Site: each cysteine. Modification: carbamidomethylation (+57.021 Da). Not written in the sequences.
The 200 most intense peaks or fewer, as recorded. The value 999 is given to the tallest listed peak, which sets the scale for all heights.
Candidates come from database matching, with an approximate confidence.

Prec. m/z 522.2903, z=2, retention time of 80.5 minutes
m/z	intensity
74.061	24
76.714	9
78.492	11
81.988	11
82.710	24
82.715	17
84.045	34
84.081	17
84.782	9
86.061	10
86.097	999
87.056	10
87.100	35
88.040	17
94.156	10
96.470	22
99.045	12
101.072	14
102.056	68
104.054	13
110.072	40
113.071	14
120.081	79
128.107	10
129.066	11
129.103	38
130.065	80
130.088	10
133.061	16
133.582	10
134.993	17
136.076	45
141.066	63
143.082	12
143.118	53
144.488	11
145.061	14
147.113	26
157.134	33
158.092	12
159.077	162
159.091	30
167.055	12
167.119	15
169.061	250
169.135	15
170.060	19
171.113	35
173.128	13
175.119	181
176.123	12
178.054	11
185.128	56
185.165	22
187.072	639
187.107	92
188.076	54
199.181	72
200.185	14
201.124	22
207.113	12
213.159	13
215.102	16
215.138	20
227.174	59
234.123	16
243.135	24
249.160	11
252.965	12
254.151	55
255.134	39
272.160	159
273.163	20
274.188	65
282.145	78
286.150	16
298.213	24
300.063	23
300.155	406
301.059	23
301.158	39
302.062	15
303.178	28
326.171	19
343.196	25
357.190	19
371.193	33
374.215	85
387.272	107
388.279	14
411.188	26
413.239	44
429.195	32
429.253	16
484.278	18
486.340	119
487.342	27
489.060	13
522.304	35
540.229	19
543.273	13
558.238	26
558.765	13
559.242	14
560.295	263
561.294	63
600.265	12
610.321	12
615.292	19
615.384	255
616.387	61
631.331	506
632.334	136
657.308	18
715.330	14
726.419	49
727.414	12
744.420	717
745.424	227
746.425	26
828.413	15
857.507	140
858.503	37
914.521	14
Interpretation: (+42.01)-SGLEEVLVR - more likely than not, 80%
Measured neutral mass: 1042.566 Da
What each peak is: imm(E-H2O) at 84.045; imm(L/I) at 86.097; imm(L/I) 13C at 87.100; a(1) at 102.056; internal GL-CO at 143.118; y(1)-NH3 at 158.092; a(2) at 159.077; b(2)-H2O at 169.061; internal GL at 171.113; y(1) at 175.119; y(1) 13C at 176.123; internal VL-CO at 185.165; b(2) at 187.072; b(2) 13C at 188.076; internal VL at 213.159; internal LE-CO at 215.138; internal LE at 243.135; a(3) at 272.160; a(3) 13C at 273.163; y(2) at 274.188; b(3)-H2O at 282.145; b(3) at 300.155; b(3) 13C at 301.158; y(3) at 387.272; y(3) 13C at 388.279; b(4)-H2O at 411.188; b(4) at 429.195; y(7)++ at 429.253; y(4) at 486.340; y(4) 13C at 487.342; b(5)-H2O at 540.229; b(5) at 558.238; b(5) 13C at 559.242; y(5) at 615.384; y(5) 13C at 616.387; b(6) at 657.308; y(6)-H2O at 726.419; y(6) at 744.420; y(6) 13C at 745.424; y(6) 13C2 at 746.425; y(7) at 857.507; y(7) 13C at 858.503; y(8) at 914.521

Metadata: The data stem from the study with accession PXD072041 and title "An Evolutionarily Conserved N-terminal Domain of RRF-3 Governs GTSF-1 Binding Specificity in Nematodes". Organisms in this study: Caenorhabditis briggsae and Pristionchus pacificus. Experimental condition: material: whole animals (gravid adults); genotype: wild type; treatment: IgG control (rabbit IgG); time: adult; extract: immunoprecipitation. Digestion enzyme: trypsin. Setup: Q Exactive Plus, HCD.